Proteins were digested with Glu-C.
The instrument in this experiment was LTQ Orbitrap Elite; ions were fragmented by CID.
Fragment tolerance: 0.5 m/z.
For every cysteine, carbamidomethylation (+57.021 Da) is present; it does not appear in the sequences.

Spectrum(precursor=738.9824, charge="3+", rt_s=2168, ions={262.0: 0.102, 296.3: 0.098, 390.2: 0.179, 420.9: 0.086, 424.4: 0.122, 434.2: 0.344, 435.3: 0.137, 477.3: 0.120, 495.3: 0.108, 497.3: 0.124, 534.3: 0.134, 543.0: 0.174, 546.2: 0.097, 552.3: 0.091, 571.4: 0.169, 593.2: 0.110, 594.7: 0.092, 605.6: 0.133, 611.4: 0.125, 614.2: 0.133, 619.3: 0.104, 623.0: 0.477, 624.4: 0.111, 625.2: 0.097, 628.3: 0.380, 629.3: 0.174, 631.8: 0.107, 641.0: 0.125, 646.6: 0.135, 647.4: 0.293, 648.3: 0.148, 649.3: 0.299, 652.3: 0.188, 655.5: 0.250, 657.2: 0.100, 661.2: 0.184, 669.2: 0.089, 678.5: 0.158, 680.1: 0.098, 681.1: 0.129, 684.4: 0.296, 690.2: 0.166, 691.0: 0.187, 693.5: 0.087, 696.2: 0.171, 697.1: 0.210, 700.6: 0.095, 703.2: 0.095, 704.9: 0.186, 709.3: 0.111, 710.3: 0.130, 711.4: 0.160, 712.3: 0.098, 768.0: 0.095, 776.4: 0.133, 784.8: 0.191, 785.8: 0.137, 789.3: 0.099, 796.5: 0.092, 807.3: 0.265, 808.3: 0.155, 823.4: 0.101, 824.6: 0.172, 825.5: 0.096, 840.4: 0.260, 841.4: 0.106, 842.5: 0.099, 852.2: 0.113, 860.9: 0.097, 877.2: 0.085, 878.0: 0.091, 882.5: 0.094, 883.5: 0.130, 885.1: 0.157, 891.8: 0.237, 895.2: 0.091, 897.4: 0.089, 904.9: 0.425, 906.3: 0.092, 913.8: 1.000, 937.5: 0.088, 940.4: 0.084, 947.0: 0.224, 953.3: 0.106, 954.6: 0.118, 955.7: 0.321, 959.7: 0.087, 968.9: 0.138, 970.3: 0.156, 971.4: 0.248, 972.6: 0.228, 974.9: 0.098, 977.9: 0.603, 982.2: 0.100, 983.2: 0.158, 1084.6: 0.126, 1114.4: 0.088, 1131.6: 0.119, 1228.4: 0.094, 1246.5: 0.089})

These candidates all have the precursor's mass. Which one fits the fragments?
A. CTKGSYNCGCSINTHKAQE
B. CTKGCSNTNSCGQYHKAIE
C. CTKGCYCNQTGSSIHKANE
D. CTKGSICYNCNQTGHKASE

Candidate D: CTKGSICYNCNQTGHKASE.

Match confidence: confident
Annotated peaks:
mz,ion
913.8,y16²⁺
977.9,y17²⁺
623.0,b10²⁺ or y11²⁺
628.3,y6
434.2,y4
955.7,b16²⁺
647.4,b6
807.3,b7
840.4,y8-NH3
971.4,y9
784.8,y13²⁺
704.9,y12²⁺
390.2,b3
543.0,b9²⁺
571.4,y5
885.1,y15²⁺
970.3,b8
808.3,b7 M+1
648.3,b6 M+1
435.3,y4 M+1
534.3,b5
1131.6,y10
789.3,b7-H2O